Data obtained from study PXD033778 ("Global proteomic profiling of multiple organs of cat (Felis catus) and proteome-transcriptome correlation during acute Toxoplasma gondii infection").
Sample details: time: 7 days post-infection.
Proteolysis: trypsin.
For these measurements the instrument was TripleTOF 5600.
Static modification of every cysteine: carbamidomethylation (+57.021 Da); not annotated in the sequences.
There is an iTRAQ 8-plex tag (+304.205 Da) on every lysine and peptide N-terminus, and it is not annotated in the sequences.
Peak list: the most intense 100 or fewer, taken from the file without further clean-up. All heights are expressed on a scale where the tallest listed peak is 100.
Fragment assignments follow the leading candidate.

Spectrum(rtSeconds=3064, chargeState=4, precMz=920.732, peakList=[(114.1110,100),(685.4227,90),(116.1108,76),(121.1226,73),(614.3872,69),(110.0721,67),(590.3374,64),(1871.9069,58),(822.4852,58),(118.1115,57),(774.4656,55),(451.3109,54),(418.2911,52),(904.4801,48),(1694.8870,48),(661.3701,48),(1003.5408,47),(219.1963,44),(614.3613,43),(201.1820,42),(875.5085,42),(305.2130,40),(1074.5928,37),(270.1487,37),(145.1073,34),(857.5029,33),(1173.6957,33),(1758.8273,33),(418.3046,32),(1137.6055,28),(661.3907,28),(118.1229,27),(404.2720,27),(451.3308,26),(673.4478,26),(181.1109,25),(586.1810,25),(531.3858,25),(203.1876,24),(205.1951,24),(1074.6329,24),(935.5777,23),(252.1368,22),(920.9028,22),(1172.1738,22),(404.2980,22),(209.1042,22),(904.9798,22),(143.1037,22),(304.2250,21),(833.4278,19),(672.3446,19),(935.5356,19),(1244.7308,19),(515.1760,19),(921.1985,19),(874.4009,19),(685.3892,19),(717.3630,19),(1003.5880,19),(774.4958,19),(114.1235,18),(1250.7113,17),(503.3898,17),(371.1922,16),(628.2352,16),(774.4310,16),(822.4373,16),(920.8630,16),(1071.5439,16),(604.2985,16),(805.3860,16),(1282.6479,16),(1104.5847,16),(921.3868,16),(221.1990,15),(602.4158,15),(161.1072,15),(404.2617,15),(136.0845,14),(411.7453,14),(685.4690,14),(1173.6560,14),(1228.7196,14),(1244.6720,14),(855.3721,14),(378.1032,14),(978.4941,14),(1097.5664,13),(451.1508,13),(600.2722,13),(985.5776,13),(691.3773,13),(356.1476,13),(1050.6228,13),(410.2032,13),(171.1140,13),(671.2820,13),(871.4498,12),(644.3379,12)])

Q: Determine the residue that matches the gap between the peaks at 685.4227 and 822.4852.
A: Gap of 137.0625 observed, consistent with residue mass 137.0589 for histidine (H).

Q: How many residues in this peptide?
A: 29 residues long.

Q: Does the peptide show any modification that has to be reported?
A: Yes, as follows: oxidation on M12.

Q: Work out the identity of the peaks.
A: 451.3109 y(1) | 614.3872 y(2) | 685.4227 y(3) | 822.4852 y(4) | 411.7453 y(4)^2 | 935.5777 y(5) | 1137.6055 y(7) | 1250.7113 y(8) | 661.3701 y(9)^2 | 590.3374 b(3) | 661.3907 b(4) | 774.4656 b(5) | 875.5085 b(6) | 1003.5880 b(7) | 1074.5928 b(8) | 1173.6957 b(9) | 1244.7308 b(10) | 691.3773 b(11)^2 | 822.4373 b(13)^2 | 1694.8870 y(13)-NH3 | 857.5029 b(6)-H2O | 985.5776 b(7)-H2O | 252.1368 int(PTA-H2O) | 270.1487 int(PTA) | 371.1922 int(ADAL) | 110.0721 imm. H | 305.2130 whole tag | 114.1110 reporter ion | 116.1108 reporter ion | 118.1115 reporter ion | 118.1229 reporter ion | 121.1226 reporter ion

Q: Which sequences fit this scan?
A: VADALTQAVAHM[+15.9949]DDLPTAMSALSDLHAYK (85%); or VADALTQAVAHMDDLPTAM[+15.9949]SALSDLHAYK (15%)
Same sequence; the site is what is uncertain.

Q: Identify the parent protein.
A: Hemoglobin subunit alpha (HBA, P07405), residues 62 to 90 (other genes whose proteins hold it: 2).

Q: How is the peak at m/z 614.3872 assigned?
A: m/z 614.3872 is identified as y(2), representing the last 2 residues (YK), charge 1+.

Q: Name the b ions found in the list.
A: b3, b4, b5, b6, b7, b8, b9, b10, b11 and b13.